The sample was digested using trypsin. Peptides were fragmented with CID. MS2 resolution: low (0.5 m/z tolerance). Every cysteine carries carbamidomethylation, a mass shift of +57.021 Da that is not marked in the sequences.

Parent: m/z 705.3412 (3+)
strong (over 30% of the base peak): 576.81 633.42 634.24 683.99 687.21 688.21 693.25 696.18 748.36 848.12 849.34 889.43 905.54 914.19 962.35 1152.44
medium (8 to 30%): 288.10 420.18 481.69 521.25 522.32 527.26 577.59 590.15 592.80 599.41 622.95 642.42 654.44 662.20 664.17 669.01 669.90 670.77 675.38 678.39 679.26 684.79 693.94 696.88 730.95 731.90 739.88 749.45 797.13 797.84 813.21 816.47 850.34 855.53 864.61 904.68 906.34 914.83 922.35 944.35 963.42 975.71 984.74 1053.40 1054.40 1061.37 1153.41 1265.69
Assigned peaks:
b2+ 288.10
y4+ 420.18
y9++ 481.69
y5+ 521.25
b9++ 527.26
b10++ 576.81
b11++ 633.42
b12++ 683.99
y7+ 748.36
y7+ 13C 749.45
b14++ or y15-H2O++ 797.84
b15++ 848.12
y8+ 849.34
y8+ 13C 850.34
y16-H2O++ 855.53
y16++ 864.61
b16-H2O++ 889.43
y17++ 914.19
b8+ 922.35
y9+ 962.35
y9+ 13C 963.42
b18++ 984.74
b9+ 1053.40
b9+ 13C 1054.40
b10+ 1152.44
b10+ 13C 1153.41
First choice: TWVDSFGEMVLTNLTTGDK (confidence 99%)
Modified residues: none; Chemical formula: C93H144N22O32S; Calculated monoisotopic mass: 2113.0038 Da; Precursor mass error: -0.9 ppm; Explained intensity: 49%; Bonds covered: 10 of 18; Measured neutral mass: 2113.002 Da; Residues whose order the peaks leave open: T1-W2, D4-E8, N13-L14, T16-D18